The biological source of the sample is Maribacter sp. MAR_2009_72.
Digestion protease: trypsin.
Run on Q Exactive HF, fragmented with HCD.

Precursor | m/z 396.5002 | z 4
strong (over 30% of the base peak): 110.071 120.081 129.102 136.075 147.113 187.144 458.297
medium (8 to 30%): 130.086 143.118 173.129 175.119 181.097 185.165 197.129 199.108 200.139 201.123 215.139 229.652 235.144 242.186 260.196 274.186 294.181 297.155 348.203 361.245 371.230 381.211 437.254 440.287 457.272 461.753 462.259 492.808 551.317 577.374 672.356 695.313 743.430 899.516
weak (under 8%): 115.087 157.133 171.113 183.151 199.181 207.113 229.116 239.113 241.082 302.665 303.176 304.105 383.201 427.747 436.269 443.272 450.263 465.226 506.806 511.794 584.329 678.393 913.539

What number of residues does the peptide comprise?
Length: 14 residues.

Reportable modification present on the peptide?
None.

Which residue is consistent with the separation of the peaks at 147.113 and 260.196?
The peaks are 113.083 apart, matching leucine or isoleucine (L/I) with residue mass 113.084.

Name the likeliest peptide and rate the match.
IKVSEKDLVLPTLK, probability 99%

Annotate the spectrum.
129.10  y1-H2O
458.30  y4
147.11  y1
260.20  y2
440.29  y4-H2O
229.65  y4++
130.09  y1-NH3
242.19  b2
457.27  b8++
361.25  y3
913.54  b8
506.81  b9++